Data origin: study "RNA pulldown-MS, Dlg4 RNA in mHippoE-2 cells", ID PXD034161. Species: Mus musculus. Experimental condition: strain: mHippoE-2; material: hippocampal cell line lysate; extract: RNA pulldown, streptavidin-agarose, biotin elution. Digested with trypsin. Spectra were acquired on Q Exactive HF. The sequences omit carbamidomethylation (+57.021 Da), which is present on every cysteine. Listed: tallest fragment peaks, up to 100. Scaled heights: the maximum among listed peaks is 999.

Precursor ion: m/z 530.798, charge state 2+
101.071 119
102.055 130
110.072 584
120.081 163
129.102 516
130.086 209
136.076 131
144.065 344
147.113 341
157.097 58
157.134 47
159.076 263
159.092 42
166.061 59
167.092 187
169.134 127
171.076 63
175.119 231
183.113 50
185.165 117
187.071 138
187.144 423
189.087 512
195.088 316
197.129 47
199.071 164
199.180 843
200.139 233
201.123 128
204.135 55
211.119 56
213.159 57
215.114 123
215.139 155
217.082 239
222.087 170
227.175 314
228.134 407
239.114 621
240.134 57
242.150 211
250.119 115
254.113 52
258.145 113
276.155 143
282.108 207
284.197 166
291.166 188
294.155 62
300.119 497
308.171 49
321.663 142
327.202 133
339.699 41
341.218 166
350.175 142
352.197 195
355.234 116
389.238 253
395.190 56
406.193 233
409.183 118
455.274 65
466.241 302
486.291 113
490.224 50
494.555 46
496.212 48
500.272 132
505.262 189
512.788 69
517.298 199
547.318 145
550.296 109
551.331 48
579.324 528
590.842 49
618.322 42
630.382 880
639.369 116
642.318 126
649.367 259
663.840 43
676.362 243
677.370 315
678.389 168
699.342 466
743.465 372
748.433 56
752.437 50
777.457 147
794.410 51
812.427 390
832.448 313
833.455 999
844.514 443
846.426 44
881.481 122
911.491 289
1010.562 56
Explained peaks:
630.382,y5
129.102,y1-H2O
189.087,a2
300.119,b3-H2O
844.514,y7
743.465,y6
147.113,y1
389.238,y3
217.082,b2
130.086,y1-NH3
517.298,y4
199.071,b2-H2O
276.155,y2
500.272,y4-NH3
102.055,imm(E)
101.071,imm(Q)
355.234,int. ILQ
258.145,y2-H2O
Interpretation: DTTILQLEK (very strong, 99%)
Modifications: none | Formula: C46H81N11O17 | Cleavages seen: 7 of 8 | Protein match: Protein regulator of cytokinesis 1 (Prc1, Q99K43) | Measured neutral mass: 1059.581 Da | Residues the ladder does not order: D1-T2